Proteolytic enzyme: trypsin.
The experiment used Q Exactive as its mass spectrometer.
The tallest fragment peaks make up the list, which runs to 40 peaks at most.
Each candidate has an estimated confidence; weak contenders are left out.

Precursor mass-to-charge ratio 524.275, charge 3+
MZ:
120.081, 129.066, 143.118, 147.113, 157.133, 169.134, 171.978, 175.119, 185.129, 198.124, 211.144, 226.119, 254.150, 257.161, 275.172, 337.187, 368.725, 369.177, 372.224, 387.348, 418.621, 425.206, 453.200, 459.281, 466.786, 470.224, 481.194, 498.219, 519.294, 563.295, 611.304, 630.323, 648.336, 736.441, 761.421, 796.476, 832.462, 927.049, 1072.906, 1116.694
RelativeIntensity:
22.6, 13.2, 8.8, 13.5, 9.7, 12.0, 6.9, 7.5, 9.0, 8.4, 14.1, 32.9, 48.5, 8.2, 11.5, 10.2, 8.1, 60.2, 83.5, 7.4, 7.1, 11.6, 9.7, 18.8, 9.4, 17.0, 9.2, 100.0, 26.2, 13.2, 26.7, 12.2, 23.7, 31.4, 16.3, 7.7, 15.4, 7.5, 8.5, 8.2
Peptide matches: {"(+26)-INDEIQALEFPQK": 0.90}
PTMs: an acetaldehyde adduct on the N-terminus | Matched intensity: 71% | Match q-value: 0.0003 | Observed mass: 1569.803 Da
Ions assigned: 147.11 = y1; 275.17 = y2; 372.22 = y3; 519.29 = y4; 648.34 = y5; 761.42 = y6; 832.46 = y7; 254.15 = b2; 369.18 = b3; 498.22 = b4; 611.30 = b5; 257.16 = y2-H2O; 630.32 = y5-H2O; 481.19 = b4-NH3; 470.22 = a4; 157.13 = internal-AL-CO; 185.13 = internal-AL; 198.12 = internal-PQ-CO; 226.12 = internal-PQ; 120.08 = Imm-F